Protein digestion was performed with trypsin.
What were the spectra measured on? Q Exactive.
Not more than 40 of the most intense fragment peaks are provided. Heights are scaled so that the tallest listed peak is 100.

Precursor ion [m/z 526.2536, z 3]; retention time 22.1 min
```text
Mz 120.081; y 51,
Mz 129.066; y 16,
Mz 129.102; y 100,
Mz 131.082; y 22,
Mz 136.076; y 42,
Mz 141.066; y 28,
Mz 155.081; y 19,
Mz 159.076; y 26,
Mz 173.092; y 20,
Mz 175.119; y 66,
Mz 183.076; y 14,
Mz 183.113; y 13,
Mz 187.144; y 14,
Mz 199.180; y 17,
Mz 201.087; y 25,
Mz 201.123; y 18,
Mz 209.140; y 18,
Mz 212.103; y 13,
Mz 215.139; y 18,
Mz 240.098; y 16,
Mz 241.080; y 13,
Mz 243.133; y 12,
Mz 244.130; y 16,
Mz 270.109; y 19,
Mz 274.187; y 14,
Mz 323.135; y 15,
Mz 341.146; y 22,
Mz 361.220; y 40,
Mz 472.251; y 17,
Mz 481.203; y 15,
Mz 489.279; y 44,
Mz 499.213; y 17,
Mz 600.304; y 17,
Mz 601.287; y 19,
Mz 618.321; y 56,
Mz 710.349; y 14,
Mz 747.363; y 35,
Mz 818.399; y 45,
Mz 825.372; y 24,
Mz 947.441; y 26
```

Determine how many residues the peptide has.
Number of residues: 15.

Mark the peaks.
mz,ion
175.119,y1 +R
274.187,y2 +V
361.220,y3 +S
489.279,y4 +Q
618.321,y5 +E
747.363,y6 +E
818.399,y7 +A
947.441,y8 +E
159.076,b2 +GT
472.251,y4-NH3
600.304,y5-H2O
141.066,b2-H2O
270.109,b3-H2O
341.146,b4-H2O
499.213,b6-H2O
131.082,a2
129.066,internal-AG
173.092,internal-EA-CO
183.076,internal-EA-H2O
187.144,internal-TI-CO
201.087,internal-EA
215.139,internal-TI
243.133,internal-IE

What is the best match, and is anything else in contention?
- GTEAGTIEAEEQSVR (0.99)